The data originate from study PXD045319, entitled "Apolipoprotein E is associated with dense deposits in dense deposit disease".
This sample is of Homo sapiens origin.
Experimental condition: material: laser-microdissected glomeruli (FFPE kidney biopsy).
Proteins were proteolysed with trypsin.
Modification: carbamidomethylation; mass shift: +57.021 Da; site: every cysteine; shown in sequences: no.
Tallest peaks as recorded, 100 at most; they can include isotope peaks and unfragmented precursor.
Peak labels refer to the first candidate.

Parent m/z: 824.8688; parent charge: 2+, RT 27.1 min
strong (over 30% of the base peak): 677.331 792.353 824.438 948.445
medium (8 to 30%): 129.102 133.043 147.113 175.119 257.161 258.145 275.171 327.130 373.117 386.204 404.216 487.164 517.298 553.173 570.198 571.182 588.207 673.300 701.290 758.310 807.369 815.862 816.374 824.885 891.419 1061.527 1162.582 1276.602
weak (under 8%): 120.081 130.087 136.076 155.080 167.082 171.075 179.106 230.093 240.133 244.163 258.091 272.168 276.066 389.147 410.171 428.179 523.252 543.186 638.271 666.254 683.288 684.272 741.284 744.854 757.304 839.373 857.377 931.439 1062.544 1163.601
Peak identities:
147.11  y1
275.17  y2
404.22  y3
517.30  y4
677.33  y5
792.35  y6
891.42  y7
948.45  y8
1061.53  y9
1162.58  y10
1276.60  y11
744.85  y13 2+
258.09  b2
373.12  b3
487.16  b4
588.21  b5
701.29  b6
758.31  b7
857.38  b8
129.10  y1-H2O
130.09  y1-NH3
257.16  y2-H2O
258.15  y2-NH3
386.20  y3-H2O
570.20  b5-H2O
571.18  b5-NH3
683.29  b6-H2O
684.27  b6-NH3
741.28  b7-NH3
839.37  b8-H2O
133.04  a1
230.09  a2
673.30  a6
815.86  parent-H2O 2+
276.07  internal DC
327.13  internal PDN
389.15  internal DCI
428.18  internal PDNT
Candidate peptides:
1) CPDNTLGVDCIEQK | 0.99
Formula: C66H109N19O26S2; Monoisotopic mass: 1647.7233 Da; Error: -0.1 ppm; Backbone bonds with an ion: 13 of 13; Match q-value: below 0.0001; Organism: Homo sapiens; Order not fixed by the main ion series: none